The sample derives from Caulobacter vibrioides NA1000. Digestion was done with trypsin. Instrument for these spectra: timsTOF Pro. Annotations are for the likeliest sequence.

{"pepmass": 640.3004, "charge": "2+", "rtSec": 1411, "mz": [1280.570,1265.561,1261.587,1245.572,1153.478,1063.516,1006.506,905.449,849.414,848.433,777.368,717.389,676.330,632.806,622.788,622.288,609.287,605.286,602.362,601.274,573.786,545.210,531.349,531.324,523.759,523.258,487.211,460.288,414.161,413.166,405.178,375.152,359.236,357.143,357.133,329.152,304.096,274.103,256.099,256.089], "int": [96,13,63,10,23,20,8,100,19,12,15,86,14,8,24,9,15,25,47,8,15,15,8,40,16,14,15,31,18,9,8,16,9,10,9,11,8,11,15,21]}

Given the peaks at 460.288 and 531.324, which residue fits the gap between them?
The residue matching the gap of 71.036 is alanine (A), residue mass 71.037.

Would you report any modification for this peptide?
No modifications to list.

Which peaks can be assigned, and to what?
359.24 [y3 +IAR], 460.29 [y4 +T], 531.32 [y5 +A], 602.36 [y6 +A], 717.39 [y7 +D], 848.43 [y8 +M], 905.45 [y9 +G], 1006.51 [y10 +T], 1063.52 [y11 +G], 274.10 [b3 +DTG], 375.15 [b4 +T], 523.26 [y11-18^2+], 573.79 [y12-18^2+], 256.09 [b3-18], 357.14 [b4-18], 414.16 [b5-18], 304.10 [internal GMD], 523.76 [y11-18^2+ isotope]

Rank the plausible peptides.
DTGTGMDAATIAR
Match probability: 0.99
Apparently also in the isolation window: FAADVTAAETER/2 at m/z 640.81, with 405.18 [b4], 605.29 [y5], 676.33 [b7], 777.37 [y7]